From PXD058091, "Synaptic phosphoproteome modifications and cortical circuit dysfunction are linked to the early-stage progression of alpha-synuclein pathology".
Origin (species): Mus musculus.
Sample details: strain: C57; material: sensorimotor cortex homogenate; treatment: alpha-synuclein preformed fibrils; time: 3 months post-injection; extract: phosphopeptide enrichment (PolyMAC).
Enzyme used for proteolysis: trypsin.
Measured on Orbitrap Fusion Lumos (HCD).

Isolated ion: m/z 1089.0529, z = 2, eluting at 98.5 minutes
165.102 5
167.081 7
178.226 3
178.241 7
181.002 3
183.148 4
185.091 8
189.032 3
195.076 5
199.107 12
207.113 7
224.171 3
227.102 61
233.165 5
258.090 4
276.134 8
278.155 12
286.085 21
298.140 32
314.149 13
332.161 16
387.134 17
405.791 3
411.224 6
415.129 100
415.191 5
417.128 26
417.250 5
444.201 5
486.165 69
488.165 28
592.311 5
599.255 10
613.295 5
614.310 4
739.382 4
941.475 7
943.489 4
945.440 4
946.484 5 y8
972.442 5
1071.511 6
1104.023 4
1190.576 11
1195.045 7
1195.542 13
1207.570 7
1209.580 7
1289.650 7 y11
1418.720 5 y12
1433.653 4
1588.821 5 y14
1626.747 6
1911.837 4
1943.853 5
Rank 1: STITDAGLEVMLEQMQGVVR (0.60)
Measured neutral mass: 2176.091 Da